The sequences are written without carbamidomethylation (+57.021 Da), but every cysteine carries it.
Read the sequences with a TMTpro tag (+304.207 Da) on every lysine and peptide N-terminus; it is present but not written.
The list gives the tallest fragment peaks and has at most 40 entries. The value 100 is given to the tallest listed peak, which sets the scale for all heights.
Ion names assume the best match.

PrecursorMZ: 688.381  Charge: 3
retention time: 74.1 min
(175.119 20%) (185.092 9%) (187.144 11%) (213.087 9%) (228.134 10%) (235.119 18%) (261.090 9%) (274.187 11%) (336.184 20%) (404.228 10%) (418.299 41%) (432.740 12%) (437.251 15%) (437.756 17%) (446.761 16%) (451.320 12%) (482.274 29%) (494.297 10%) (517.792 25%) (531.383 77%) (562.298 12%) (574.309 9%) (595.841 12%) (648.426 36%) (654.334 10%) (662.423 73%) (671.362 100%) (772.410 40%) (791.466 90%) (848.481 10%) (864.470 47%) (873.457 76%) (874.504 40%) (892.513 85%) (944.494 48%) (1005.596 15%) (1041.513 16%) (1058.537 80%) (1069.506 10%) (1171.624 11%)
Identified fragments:
* 175.119 = y(1)
* 274.187 = y(2)
* 437.251 = y(3)
* 574.309 = y(4)
* 671.362 = y(5)
* 336.184 = y(5)++
* 772.410 = y(6)
* 873.457 = y(7)
* 944.494 = y(8)
* 1058.537 = y(9)
* 1171.624 = y(10)
* 418.299 = b(1)
* 531.383 = b(2)
* 662.423 = b(3)
* 791.466 = b(4)
* 892.513 = b(5)
* 1005.596 = b(6)
* 654.334 = y(5)-NH3
* 1041.513 = y(9)-NH3
* 874.504 = b(5)-H2O
* 228.134 = int. LN
* 235.119 = int. PH
* 261.090 = int. ME
Potential peptides:
1. LLMETLNATTPHYVR (near certain, 99%)
Mods: only the fixed ones
Molecular formula: C86[13C]7H152N22[15N]2O26S
Share of listed intensity explained: 76%
Backbone bonds with an ion: 14 of 14
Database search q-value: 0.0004
Peptide ends: one end was not made by the enzyme

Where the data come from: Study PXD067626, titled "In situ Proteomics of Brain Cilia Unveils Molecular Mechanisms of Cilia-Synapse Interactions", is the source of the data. Species of origin: Mus musculus. The proteins had been digested by trypsin. Ion dissociation was performed by HCD.